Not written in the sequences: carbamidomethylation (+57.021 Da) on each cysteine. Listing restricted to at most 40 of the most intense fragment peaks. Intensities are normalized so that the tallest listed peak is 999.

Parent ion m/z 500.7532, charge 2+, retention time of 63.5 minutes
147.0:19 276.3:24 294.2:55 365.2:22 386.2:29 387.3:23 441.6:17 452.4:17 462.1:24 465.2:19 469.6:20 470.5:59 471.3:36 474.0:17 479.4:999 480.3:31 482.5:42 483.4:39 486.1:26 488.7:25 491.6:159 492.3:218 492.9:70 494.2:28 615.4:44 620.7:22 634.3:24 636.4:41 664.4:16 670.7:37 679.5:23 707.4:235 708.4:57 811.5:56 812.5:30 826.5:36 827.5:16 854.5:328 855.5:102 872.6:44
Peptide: (carb)-WRYSAFK, 85%
Modifications: carbamylation on the N-terminus
Molecular formula: C48H65N13O11
Monoisotopic mass: 999.4927 Da
Error: -0.8 ppm
Intensity explained: 37%
Bonds covered: 4 of 6
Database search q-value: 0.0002
Identified fragments: 854.5 b6; 707.4 b5; 491.6 prec-18^2+; 855.5 b6 M+1; 708.4 b5 M+1; 294.2 y2; 615.4 y5; 636.4 b4; 826.5 a6; 386.2 b2; 276.3 y2-18; 679.5 a5; 365.2 y3

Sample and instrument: Material from Bacillus subtilis subsp. subtilis str. 168 was analysed. Experimental condition: strain: 168 trp+; material: cells; extract: Lys-C digest; method: LTQ Orbitrap Elite, CID. The spectra were recorded with CID fragmentation. Fragment m/z values are accurate only to about 0.5.